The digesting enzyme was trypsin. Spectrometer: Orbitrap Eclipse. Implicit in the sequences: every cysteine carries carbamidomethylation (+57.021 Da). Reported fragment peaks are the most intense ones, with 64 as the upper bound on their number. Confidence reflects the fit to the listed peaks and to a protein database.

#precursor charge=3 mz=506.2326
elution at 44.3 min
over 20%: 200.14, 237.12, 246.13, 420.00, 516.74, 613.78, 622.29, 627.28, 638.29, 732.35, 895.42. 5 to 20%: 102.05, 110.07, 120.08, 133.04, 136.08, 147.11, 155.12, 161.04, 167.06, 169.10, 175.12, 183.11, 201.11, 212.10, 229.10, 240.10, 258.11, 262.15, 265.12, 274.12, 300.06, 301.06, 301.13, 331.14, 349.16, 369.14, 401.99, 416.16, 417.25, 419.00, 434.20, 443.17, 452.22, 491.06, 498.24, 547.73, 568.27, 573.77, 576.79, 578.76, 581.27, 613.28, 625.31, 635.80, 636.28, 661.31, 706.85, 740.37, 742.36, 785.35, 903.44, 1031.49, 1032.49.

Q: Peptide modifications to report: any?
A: No.

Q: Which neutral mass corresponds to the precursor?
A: Mass (neutral) 1515.676 Da, computed as (m/z − 1.00728) × 3.

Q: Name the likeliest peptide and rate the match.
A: CIPNHYAEDLER
Confidence: confident

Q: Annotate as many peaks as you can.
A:
- a2+, 246.13
- y10++, 622.29
- y6+, 732.35
- y7+, 895.42
- y8++, 516.74
- y10-NH3++, 613.78
- y8+, 1032.49
- y1+, 175.12
- immonium Y, 136.08
- a1+, 133.04
- y3+, 417.25
- y5+, 661.31
- b6+, 785.35
- b2+, 274.12
- int PNH, 349.16
- y10-H2O++, 613.28
- y9++, 573.77
- int PN, 212.10
- immonium H, 110.07
- int HY, 301.13
- immonium E, 102.05

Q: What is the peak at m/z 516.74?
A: m/z 516.74: y8++, the last 8 residues (HYAEDLER), charge 2+.

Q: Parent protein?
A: Hypoxanthine-guanine phosphoribosyltransferase (HPRT1, P00492), residues 23 to 34.

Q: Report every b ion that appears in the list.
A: b2 and b6.